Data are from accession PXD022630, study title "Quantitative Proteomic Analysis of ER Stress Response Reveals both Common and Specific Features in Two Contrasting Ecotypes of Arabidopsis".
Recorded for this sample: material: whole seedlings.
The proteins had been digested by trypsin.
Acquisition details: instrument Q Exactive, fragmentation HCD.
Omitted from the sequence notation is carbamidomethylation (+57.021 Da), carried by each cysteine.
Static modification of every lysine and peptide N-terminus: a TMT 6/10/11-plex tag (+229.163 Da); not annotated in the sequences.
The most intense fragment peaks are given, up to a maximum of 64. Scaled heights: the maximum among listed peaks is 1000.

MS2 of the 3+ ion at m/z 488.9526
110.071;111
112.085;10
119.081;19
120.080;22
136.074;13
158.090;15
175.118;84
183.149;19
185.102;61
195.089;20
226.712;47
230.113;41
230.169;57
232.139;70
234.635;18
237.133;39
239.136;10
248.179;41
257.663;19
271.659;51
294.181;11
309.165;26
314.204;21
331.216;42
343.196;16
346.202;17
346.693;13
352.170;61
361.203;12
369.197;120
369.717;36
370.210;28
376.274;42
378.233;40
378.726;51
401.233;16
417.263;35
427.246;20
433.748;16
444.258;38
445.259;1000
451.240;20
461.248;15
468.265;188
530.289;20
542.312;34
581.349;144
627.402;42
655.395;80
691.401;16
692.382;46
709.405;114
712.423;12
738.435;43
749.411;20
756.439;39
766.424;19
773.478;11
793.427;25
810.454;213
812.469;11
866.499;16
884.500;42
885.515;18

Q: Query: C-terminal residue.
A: Arginine, symbol R.

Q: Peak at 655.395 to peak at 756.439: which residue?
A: The peaks are 101.044 apart, matching threonine (T) with residue mass 101.048.

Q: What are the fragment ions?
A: 110.071: imm. H | 112.085: imm. R-NH3 | 158.090: y1-NH3 | 175.118: y1 | 185.102: y3++ | 195.089: HG internal | 230.113: TQ internal | 230.169: tag ion | 232.139: y2 | 234.635: y4++ | 237.133: VH internal | 331.216: b1 | 343.196: LTQ internal | 346.693: y6-NH3++ | 352.170: y3-NH3 | 369.197: y3 | 417.263: a2 | 427.246: b2-H2O | 445.259: b2 | 451.240: y4-NH3 | 468.265: y4 | 542.312: b3 | 581.349: y5 | 627.402: a4 | 655.395: b4 | 692.382: y6-NH3 | 709.405: y6 | 738.435: b5-H2O | 756.439: b5 | 793.427: y7-NH3 | 810.454: y7 | 884.500: b6 | 885.515: b6 isotope

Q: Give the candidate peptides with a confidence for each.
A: TNPLTQIVHGR (near certain)

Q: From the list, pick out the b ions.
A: b1, b2, b3, b4, b5 and b6.

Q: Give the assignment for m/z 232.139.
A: The annotation at m/z 232.139 is y2, which stands for the last 2 residues (GR), charge 1+.

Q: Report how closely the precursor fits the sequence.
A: The computed m/z is 488.9543; the error is therefore -3.5 ppm.

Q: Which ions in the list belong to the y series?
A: y1, y2, y3, y4, y5, y6 and y7.